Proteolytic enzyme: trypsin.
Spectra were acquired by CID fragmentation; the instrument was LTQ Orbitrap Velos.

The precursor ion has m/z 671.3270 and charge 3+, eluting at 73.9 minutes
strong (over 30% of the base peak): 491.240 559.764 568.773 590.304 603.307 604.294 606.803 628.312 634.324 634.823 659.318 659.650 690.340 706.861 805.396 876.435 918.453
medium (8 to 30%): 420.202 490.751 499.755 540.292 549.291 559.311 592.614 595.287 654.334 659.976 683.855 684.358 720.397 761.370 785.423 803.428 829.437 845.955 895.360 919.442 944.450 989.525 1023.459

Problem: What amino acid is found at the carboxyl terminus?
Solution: Arginine, i.e. R.

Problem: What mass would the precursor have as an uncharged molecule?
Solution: 2010.959 Da, the result of (m/z minus 1.00728) times 3.

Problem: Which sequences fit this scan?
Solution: EMREFSDKLAQSVANMR, 99%

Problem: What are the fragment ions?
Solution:
| m/z | ion |
|---|---|
| 420.202 | y3 |
| 491.240 | y4 |
| 590.304 | y5 |
| 805.396 | y7 |
| 876.435 | y8 |
| 989.525 | y9 |
| 559.311 | y10^2+ |
| 628.312 | y16^3+ |
| 895.360 | b7 |
| 1023.459 | b8 |
| 568.773 | b9^2+ |
| 604.294 | b10^2+ |
| 761.370 | b13^2+ |
| 919.442 | b16^2+ |
| 559.764 | b9-H2O^2+ |
| 595.287 | b10-H2O^2+ |